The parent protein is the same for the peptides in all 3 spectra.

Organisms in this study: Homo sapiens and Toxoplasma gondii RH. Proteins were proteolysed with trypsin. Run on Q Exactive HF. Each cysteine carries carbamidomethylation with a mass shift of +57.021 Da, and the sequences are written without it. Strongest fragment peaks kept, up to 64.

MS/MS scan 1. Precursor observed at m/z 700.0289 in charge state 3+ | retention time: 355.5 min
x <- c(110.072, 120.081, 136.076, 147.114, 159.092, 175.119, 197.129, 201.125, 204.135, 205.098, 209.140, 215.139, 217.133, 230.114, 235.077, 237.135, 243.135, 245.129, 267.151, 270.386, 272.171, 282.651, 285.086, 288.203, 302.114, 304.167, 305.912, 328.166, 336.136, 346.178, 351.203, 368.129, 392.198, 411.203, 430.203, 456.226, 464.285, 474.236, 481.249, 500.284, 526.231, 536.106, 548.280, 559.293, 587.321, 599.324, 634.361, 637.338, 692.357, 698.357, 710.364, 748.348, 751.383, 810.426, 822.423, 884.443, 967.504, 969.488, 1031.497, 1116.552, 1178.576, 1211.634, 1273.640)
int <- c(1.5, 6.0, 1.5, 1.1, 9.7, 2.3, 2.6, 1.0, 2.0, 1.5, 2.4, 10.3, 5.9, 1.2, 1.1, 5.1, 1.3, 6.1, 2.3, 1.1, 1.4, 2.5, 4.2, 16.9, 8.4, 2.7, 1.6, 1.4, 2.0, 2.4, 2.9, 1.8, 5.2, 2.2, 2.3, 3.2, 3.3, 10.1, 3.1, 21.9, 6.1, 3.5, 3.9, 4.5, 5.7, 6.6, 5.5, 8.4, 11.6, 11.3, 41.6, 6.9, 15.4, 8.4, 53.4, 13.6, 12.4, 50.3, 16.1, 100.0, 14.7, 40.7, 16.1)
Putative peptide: HVPFTQIPFFWSM[Oxidation]IFGK
Confidence in the match: almost certain, 99%
Peaks accounted for: imm(H) at 110.072, imm(F) at 120.081, y_1 at 147.114, imm(W) at 159.092, y_2 at 204.135, a_2 at 209.140, b_2 at 237.135, b_5-H2O^2 at 282.651, int(PFT-H2O) at 328.166, int(PFT) at 346.178, y_3 at 351.203, int(PFF) at 392.198, y_4 at 464.285, int(PFTQ) at 474.236, b_4 at 481.249, int(PFTQI) at 587.321, y_6-CH4SO at 634.361, b_6-H2O at 692.357, y_6 at 698.357, b_6 at 710.364, y_7 at 884.443, y_8-CH4SO at 967.504, y_8 at 1031.497, y_9 at 1178.576, y_10-CH4SO at 1211.634

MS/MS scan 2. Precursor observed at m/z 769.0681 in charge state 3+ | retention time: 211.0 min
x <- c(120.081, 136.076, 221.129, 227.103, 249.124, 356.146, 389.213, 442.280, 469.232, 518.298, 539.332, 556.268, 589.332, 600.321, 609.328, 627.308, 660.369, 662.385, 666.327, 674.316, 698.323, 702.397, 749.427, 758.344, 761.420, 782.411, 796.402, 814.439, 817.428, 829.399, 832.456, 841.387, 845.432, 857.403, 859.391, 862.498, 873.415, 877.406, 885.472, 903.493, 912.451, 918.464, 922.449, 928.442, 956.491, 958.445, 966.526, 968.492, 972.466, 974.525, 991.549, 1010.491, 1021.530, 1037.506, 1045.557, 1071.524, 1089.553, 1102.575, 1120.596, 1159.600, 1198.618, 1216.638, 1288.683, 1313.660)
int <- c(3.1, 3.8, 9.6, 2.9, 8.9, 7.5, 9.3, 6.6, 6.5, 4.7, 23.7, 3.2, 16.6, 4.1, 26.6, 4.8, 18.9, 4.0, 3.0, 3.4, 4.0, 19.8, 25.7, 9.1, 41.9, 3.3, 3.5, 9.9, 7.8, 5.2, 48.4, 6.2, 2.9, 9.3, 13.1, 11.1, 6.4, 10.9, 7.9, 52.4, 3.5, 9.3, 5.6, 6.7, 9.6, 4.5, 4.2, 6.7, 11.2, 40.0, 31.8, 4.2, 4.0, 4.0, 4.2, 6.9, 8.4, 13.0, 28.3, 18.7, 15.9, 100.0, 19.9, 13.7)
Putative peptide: GQNTETFVLVGGGAAAATAAETLR
Confidence in the match: almost certain, 99%
Peaks accounted for: imm(F) at 120.081, y_4 at 518.298, y_5 at 589.332, y_6 at 660.369, y_7 at 761.420, y_8-H2O at 814.439, y_8 at 832.456, b_8-H2O at 859.391, b_8 at 877.406, y_9-H2O at 885.472, y_9 at 903.493, b_9-H2O at 972.466, y_10 at 974.525, y_11 at 1045.557, b_10 at 1089.553, y_12 at 1102.575, y_13 at 1159.600, y_14-H2O at 1198.618, y_14 at 1216.638, b_14-H2O at 1313.660
Looks chimeric with: TFAPEEISAMVLTK [z=2] - b_2 at 249.124, y_7 at 749.427, y_9 at 991.549, y_10 at 1120.596, y_12 at 1288.683

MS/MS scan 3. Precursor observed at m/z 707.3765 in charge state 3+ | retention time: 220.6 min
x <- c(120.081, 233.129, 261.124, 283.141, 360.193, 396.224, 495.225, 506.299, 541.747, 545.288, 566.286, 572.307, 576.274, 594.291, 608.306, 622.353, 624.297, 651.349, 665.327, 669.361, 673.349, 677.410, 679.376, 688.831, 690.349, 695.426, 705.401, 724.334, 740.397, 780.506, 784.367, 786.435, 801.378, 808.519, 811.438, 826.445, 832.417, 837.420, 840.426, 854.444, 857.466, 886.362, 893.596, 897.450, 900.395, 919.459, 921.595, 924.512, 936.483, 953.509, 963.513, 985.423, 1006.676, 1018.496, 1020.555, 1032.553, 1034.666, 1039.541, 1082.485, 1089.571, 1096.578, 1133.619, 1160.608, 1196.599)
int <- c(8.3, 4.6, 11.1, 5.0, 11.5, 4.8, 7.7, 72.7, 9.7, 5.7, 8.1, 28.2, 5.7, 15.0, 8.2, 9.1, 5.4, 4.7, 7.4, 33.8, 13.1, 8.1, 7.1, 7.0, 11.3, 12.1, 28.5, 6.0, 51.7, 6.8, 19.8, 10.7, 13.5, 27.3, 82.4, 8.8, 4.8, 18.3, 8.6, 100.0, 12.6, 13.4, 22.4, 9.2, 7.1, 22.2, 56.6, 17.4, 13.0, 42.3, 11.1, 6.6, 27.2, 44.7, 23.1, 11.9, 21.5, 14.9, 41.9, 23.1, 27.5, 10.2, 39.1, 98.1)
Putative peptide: LPANPDVFVAGDIAAYPYVK
Confidence in the match: almost certain, 99%
Peaks accounted for: imm(F) at 120.081, int(YP-CO) at 233.129, int(YP) at 261.124, int(PAN) at 283.141, int(PYV) at 360.193, b_4 at 396.224, int(AYPY) at 495.225, y_4 at 506.299, int(PANPDV) at 594.291, b_6 at 608.306, y_5 at 669.361, b_7-NH3 at 690.349, y_6 at 740.397, y_7 at 811.438, a_8 at 826.445, b_8-NH3 at 837.420, b_8 at 854.444, y_8 at 924.512, b_9-NH3 at 936.483, b_9 at 953.509, y_9 at 1039.541, y_10 at 1096.578, b_12 at 1196.599
Looks chimeric with: RPILQSLLLPVM[Oxidation]DQDYAK [z=3] - y_5 at 624.297, b_6 at 695.426, y_7 at 886.362, b_8 at 921.595, y_9 at 1082.485

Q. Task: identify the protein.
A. Pyridine nucleotide-disulfide oxidoreductase domain-containing protein (BN1205_040660, B6KNZ3, Toxoplasma gondii).

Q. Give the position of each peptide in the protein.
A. GQNTETFVLVGGGAAAATAAETLR (230-253), LPANPDVFVAGDIAAYPYVK (508-527), HVPFTQIPFFWSMIFGK (555-571).

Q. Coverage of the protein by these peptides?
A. Residues covered: 61; residues in the protein: 664; coverage: 9%.